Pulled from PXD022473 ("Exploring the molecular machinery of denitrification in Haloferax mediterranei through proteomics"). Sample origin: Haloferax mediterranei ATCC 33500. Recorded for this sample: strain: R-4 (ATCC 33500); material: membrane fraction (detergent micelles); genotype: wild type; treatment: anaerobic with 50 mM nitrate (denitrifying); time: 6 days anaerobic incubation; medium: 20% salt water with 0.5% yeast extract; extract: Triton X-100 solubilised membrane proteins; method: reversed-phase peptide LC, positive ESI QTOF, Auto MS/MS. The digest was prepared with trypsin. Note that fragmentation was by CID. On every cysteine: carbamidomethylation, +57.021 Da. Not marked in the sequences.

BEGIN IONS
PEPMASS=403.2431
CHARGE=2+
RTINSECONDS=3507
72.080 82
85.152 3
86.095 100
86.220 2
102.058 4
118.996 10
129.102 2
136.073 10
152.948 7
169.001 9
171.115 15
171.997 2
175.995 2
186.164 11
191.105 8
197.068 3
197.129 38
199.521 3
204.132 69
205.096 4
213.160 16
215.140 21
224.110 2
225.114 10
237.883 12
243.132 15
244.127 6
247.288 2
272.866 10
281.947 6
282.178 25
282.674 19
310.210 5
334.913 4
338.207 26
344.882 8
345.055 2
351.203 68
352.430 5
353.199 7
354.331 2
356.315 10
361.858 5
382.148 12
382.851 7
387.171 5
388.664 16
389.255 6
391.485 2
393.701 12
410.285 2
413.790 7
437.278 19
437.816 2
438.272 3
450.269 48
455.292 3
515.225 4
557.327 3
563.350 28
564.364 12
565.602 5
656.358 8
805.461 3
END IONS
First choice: ELIVFGK, 0.80 or other, 0.20
Marked peaks: 204.132 (y2), 351.203 (y3), 450.269 (y4), 563.350 (y5), 282.178 (y5^2), 243.132 (b2), 129.102 (y1-H2O), 338.207 (b3-H2O), 437.278 (b4-H2O), 215.140 (a2), 205.096 (internal FG), 72.080 (immonium V), 86.095 (immonium L/I)